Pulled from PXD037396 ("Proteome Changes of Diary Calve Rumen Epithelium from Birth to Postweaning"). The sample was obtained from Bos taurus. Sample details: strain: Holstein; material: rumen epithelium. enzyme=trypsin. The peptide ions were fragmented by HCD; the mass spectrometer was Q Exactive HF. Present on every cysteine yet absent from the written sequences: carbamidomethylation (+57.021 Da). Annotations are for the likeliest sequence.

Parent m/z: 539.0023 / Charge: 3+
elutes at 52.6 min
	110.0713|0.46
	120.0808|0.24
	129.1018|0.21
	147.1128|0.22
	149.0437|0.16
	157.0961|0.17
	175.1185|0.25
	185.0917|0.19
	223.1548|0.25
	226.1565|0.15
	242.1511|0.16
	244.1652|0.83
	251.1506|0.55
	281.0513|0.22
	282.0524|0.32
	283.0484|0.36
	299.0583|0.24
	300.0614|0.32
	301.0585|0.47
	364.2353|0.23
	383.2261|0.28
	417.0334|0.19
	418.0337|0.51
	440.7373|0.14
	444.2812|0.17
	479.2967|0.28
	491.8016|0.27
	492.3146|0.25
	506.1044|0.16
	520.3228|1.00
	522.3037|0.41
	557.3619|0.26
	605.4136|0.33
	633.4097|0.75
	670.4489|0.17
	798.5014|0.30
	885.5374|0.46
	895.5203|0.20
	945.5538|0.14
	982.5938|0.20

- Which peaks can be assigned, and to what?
  520.3228  b5
244.1652  y2
633.4097  b6
251.1506  b2
885.5374  y9
110.0713  immonium H
605.4136  a6
798.5014  y8
491.8016  y10(2+)
557.3619  y5
223.1548  a2
364.2353  b3
147.1128  y1
129.1018  y1-18
982.5938  y10
185.0917  internal PS
157.0961  internal VG
670.4489  y6
444.2812  y4
242.1511  internal GAI
226.1565  y2-18
945.5538  b10

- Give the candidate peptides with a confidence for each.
  HLLVGLPSGAILSLPK
Certainty: confident